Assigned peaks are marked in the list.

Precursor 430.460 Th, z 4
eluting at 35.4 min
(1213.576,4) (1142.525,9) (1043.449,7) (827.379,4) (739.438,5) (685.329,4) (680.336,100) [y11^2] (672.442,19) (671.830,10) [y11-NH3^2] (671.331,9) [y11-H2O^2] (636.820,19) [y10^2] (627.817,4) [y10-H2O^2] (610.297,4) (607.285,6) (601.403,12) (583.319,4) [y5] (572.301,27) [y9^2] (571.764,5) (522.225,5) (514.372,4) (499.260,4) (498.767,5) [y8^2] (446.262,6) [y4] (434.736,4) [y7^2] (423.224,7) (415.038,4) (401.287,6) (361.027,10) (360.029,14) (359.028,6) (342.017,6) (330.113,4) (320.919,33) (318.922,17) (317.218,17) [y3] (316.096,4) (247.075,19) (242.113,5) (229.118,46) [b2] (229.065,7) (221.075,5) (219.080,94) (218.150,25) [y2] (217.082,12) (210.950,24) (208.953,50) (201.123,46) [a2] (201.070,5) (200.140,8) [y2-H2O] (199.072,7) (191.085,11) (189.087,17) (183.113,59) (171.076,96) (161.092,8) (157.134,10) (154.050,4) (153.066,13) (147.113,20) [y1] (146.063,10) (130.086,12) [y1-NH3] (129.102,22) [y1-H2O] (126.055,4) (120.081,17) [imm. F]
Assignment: LDMSEFQERHEVAK [very strong, 99%]
Modified residues: none
Elemental formula: C73H115N21O25S
Monoisotopic mass: 1717.8094 Da
Intensity explained: 38%
Protein match: Mitochondrial disaggregase (CLPB, Q9H078)
Residues: 409-422
Organism: Homo sapiens
Residues the ladder does not order: L1-D2, E8-R9

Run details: Material from Homo sapiens was analysed. Digestion was done with trypsin. Fragmentation: HCD.